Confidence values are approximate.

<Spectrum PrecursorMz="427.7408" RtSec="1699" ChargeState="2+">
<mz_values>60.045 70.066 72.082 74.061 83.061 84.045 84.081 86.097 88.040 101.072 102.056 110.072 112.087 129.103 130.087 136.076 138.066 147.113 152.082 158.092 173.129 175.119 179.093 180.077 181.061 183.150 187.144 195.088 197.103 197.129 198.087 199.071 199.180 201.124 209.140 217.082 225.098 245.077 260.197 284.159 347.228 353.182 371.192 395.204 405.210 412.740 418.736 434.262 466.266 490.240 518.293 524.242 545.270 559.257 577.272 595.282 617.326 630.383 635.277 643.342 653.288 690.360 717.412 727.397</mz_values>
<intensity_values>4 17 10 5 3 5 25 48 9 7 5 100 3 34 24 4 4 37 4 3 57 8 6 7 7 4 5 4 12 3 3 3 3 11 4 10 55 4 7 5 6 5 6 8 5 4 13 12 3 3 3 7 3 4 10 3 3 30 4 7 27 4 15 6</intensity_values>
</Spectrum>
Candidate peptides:
1) HSPVSSLK, probability 0.99
Mods: none | Formula: C37H63N11O12 | Calculated mass: 853.4658 Da | Precursor mass error: +1.5 ppm | Intensity explained: 73% | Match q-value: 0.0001 | Organism: Mus musculus | Precursor neutral mass: 853.467 Da
Peak assignments: 60.045 imm(S), 70.066 imm(P), 72.082 imm(V), 84.081 imm(K-NH3), 86.097 imm(L/I), 110.072 imm(H), 129.103 y1-H2O, 130.087 y1-NH3, 147.113 y1, 173.129 internal SL-CO, 197.103 a2, 197.129 internal PV, 201.124 internal SL, 225.098 b2, 260.197 y2, 284.159 internal SPV, 347.228 y3, 371.192 internal SPVS, 418.736 p-H2O^2, 434.262 y4, 490.240 b5-H2O, 577.272 b6-H2O, 595.282 b6, 630.383 y6, 690.360 b7-H2O, 717.412 y7

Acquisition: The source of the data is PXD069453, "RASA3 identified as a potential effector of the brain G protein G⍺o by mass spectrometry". In terms of species, the sample is from Mus musculus. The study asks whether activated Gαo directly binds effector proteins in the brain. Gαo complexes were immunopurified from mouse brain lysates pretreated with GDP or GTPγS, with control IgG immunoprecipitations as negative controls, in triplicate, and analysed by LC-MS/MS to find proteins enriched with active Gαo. The sample: material: whole brain lysate immunoprecipitate; treatment: control IgG IP; extract: gel plug in-gel tryptic digest. Enzyme used for proteolysis: trypsin. For these measurements the instrument was Q Exactive Plus.